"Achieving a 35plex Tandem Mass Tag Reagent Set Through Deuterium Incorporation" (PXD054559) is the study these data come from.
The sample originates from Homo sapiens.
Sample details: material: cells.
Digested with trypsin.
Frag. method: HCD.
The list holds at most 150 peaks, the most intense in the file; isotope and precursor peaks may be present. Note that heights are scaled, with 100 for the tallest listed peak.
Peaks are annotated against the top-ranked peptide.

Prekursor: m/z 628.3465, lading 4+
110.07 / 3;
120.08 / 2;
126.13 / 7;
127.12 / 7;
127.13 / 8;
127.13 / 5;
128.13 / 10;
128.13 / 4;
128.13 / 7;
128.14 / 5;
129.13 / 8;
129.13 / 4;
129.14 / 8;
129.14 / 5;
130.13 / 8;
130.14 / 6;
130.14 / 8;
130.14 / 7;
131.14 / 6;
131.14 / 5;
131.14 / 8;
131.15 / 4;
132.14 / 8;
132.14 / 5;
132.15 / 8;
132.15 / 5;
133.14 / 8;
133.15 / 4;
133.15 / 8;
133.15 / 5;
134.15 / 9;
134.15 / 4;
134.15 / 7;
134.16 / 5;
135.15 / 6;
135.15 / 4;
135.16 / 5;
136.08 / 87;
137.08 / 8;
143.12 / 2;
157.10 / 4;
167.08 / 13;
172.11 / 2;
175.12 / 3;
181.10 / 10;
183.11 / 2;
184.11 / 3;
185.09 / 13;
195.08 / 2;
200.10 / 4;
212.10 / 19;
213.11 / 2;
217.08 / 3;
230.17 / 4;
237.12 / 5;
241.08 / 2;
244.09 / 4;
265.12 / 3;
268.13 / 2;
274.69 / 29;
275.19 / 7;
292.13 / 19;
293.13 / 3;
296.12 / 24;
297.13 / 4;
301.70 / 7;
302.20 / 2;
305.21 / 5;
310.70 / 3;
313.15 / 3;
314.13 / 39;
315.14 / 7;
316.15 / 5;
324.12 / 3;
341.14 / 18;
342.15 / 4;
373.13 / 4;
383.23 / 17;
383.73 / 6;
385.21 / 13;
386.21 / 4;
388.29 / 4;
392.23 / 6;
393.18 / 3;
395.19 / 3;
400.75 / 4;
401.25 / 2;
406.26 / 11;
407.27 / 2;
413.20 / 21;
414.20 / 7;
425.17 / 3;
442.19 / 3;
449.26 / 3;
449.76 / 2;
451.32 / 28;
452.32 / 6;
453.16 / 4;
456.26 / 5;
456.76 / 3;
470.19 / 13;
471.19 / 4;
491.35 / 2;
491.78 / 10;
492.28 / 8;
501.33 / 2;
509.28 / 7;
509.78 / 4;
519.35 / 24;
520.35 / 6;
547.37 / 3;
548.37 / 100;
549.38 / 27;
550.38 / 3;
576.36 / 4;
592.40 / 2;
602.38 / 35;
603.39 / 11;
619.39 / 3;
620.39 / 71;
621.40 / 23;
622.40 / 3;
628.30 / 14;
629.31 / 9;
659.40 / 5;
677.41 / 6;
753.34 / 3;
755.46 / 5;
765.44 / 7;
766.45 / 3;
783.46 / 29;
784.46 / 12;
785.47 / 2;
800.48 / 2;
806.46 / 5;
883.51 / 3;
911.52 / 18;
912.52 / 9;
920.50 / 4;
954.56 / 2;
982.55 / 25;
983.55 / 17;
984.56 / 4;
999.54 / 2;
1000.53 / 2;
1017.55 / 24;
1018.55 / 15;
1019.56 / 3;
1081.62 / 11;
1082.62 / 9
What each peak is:
  126.13 reporter ion
  127.12 reporter ion
  127.13 reporter ion
  127.13 reporter ion
  128.13 reporter ion
  128.13 reporter ion
  128.13 reporter ion
  128.14 reporter ion
  129.13 reporter ion
  129.13 reporter ion
  129.14 reporter ion
  129.14 reporter ion
  130.13 reporter ion
  130.14 reporter ion
  130.14 reporter ion
  130.14 reporter ion
  131.14 reporter ion
  131.14 reporter ion
  131.14 reporter ion
  131.15 reporter ion
  132.14 reporter ion
  132.14 reporter ion
  132.15 reporter ion
  132.15 reporter ion
  133.14 reporter ion
  133.15 reporter ion
  133.15 reporter ion
  133.15 reporter ion
  134.15 reporter ion
  134.15 reporter ion
  134.15 reporter ion
  134.16 reporter ion
  135.15 reporter ion
  135.15 reporter ion
  135.16 reporter ion
  136.08 imm(Y)
  137.08 imm(Y) isotope
  157.10 internal-PS-CO
  167.08 internal-PS-H2O
  172.11 internal-QA-CO
  184.11 internal-PN-CO
  185.09 internal-PS
  200.10 internal-QA
  212.10 internal-PN
  213.11 internal-PN isotope
  217.08 internal-SE
  237.12 internal-TY-CO
  244.09 internal-NE
  265.12 internal-TY
  274.69 y2^2+
  275.19 y2^2+ isotope
  292.13 internal-YQ
  293.13 internal-YQ isotope
  296.12 internal-PSE-H2O
  297.13 internal-PSE-H2O isotope
  305.21 cleaved tag
  314.13 internal-PSE
  315.14 internal-PSE isotope
  316.15 internal-SEV
  341.14 internal-PNE
  342.15 internal-PNE isotope
  373.13 internal-NEE
  393.18 internal-TYQ
  406.26 b1
  407.27 b1 isotope
  413.20 internal-VPSE
  414.20 internal-VPSE isotope
  451.32 y1
  452.32 y1 isotope
  470.19 internal-PNEE
  471.19 internal-PNEE isotope
  491.35 a2
  501.33 b2-H2O
  509.28 y6^2+
  509.78 y6^2+ isotope
  519.35 b2
  520.35 b2 isotope
  548.37 y2
  549.38 y2 isotope
  550.38 y2 2nd isotope
  592.40 a3
  602.38 b3-H2O
  603.39 b3-H2O isotope
  620.39 b3
  621.40 b3 isotope
  622.40 b3 2nd isotope
  659.40 y3-H2O
  677.41 y3
  755.46 a4
  765.44 b4-H2O
  766.45 b4-H2O isotope
  783.46 b4
  784.46 b4 isotope
  785.47 b4 2nd isotope
  806.46 y4
  911.52 b5
  912.52 b5 isotope
  920.50 y5
  954.56 a6
  982.55 b6
  983.55 b6 isotope
  984.56 b6 2nd isotope
  999.54 y6-H2O
  1000.53 y6-NH3
  1017.55 y6
  1018.55 y6 isotope
  1019.56 y6 2nd isotope
  1081.62 b7
  1082.62 b7 isotope
Candidates, best first:
  (+304.21)-TITYQAVPSEVPNEEPK(+304.21): confident
Calculated mass: 2509.3561 Da
Organism: Homo sapiens
Observed mass: 2509.357 Da
Order not shown by the fragments: P8-V11